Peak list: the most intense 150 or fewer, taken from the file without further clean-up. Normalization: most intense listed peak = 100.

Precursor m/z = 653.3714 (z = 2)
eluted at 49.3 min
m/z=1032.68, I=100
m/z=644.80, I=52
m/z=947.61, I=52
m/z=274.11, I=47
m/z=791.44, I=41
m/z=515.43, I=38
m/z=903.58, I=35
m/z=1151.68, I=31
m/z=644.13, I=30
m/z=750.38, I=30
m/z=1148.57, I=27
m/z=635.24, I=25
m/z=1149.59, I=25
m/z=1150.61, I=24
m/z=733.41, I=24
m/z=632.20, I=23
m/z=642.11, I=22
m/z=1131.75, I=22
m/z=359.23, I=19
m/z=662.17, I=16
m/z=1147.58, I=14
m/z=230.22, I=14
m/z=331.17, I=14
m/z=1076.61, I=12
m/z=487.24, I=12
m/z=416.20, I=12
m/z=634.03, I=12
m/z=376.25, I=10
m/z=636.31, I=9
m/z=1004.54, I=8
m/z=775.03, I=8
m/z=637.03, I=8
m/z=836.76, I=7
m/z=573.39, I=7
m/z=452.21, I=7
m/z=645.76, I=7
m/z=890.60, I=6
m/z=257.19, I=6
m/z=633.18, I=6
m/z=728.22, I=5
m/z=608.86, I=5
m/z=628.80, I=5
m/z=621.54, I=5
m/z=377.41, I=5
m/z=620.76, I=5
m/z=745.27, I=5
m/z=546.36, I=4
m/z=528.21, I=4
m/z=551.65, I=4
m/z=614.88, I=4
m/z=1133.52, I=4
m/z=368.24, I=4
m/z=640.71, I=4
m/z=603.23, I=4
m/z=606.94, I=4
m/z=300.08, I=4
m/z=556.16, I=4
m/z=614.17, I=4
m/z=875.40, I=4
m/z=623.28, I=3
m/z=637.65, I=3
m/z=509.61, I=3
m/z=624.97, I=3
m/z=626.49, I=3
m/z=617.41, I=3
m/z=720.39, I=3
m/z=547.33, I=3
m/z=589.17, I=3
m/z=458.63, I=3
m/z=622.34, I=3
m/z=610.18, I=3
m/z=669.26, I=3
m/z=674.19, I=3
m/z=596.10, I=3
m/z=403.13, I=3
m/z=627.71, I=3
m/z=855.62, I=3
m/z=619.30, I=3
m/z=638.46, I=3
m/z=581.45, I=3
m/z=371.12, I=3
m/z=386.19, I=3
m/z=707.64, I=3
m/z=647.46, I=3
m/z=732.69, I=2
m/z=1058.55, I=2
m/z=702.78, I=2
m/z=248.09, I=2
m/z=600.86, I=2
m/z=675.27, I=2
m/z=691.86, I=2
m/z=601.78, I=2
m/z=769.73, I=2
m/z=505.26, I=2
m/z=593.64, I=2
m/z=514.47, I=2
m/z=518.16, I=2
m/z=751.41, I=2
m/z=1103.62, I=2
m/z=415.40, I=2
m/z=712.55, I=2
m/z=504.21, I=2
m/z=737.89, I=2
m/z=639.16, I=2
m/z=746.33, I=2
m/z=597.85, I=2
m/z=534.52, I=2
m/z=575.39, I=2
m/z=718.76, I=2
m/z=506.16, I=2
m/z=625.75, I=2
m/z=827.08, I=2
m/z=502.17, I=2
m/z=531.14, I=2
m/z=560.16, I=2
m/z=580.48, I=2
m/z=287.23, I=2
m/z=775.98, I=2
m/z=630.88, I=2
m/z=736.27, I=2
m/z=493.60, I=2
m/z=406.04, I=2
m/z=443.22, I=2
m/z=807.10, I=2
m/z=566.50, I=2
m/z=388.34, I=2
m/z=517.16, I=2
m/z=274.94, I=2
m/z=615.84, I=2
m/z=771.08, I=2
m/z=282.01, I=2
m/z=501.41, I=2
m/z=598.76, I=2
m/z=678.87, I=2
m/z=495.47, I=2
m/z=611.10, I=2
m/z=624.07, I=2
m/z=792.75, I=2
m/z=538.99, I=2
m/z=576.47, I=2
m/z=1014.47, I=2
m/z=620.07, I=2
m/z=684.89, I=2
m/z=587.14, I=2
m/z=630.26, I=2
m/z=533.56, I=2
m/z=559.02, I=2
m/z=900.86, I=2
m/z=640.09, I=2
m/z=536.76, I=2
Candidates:
- (tmt)-EGVFAK(ac)EVR	99%
Molecular formula: C56[13C]4H97N14[15N]O17; Monoisotopic mass: 1304.7291 Da; Matched intensity: 44%; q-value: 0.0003; Taxon: Homo sapiens; Observed mass: 1304.728 Da
Peak labels: 274.11 [y2], 331.17 [a1], 359.23 [b1], 403.13 [y3], 416.20 [b2], 487.24 [a3], 515.43 [b3], 573.39 [y4], 626.49 [y5-H2O], 644.80 [p-H2O²⁺], 662.17 [b4], 733.41 [b5], 791.44 [y6], 890.60 [y7], 903.58 [b6], 947.61 [y8], 1032.68 [b7], 1131.75 [b8]

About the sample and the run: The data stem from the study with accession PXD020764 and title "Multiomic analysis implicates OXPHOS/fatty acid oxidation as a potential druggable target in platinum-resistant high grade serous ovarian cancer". Sample organism: Homo sapiens. Sample details: material: cells; health: high grade serous ovarian cancer; extract: acetyl-lysine peptide enrichment (acetylome); multiplexed conditions: cell line pairs (platinum-sensitive and resistant), carboplatin 8 h, 24 h or vehicle, plus bridge channel. The digest was prepared with trypsin. Mass spectrometer Orbitrap Fusion, fragmentation CID. Fragment m/z values are accurate only to about 0.5.